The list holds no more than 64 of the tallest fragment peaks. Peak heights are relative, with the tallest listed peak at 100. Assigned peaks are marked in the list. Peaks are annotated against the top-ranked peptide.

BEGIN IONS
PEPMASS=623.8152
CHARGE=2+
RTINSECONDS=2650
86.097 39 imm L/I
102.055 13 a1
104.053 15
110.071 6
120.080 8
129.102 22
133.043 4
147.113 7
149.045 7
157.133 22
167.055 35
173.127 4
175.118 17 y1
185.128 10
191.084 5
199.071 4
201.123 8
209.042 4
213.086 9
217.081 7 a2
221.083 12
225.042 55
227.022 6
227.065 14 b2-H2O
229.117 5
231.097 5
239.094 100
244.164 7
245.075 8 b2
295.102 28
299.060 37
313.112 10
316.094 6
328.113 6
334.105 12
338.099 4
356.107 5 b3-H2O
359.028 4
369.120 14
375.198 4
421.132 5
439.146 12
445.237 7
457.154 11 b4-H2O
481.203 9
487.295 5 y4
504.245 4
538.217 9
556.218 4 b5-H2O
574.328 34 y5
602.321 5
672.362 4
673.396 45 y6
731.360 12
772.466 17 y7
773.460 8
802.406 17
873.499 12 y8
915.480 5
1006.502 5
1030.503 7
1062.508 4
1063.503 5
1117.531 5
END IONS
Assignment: EDETVVSQLAR [confident]
Modifications: none
Chemical formula: C51H87N15O21
Theoretical neutral mass: 1245.6201 Da
Bond coverage: 7 of 10
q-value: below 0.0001
Precursor neutral mass: 1245.616 Da
Likely interfering peptide: MSDLAENIAER/2 at m/z 624.80, with 334.105 b3; 375.198 y3; 602.321 y5; 731.360 y6; 802.406 y7; 915.480 y8

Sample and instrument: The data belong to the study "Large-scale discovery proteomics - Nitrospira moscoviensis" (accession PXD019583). Sample from Nitrospira moscoviensis. Conditions of this sample: run type: fraction series; strain: M-1; genome: NZ_CP011801.1; material: cells; medium: NOB mineral salts medium with nitrite; setting: membrane bioreactor, steady state; extract: soluble protein fraction, high pH reversed-phase fractionated; fraction: high pH fraction 8. Proteolysis: trypsin. Acquisition instrument: Q Exactive.